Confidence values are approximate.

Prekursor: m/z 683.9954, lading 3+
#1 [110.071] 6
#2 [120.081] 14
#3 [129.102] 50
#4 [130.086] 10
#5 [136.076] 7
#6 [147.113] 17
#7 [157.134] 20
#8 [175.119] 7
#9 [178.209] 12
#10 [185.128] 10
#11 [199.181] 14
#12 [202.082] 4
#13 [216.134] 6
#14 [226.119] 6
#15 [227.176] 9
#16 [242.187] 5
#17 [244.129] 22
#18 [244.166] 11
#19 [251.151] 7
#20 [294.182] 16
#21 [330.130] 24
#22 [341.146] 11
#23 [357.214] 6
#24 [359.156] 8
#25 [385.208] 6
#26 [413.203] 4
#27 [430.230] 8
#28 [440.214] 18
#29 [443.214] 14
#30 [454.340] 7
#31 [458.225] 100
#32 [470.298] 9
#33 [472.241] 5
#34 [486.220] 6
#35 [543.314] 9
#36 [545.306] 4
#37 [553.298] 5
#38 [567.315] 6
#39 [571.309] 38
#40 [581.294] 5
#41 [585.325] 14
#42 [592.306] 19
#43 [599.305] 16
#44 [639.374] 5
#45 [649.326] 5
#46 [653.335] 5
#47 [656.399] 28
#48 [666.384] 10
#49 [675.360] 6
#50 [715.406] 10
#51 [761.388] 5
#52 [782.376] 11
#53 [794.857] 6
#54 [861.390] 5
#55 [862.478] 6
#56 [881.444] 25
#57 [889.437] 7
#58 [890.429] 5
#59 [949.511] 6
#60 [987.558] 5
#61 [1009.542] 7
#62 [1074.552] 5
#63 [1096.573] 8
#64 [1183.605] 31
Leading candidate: no reliable match
Measured neutral mass: 2048.964 Da

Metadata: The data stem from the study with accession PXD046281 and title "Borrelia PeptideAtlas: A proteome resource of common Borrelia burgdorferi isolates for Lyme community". The specimen is from Borreliella burgdorferi.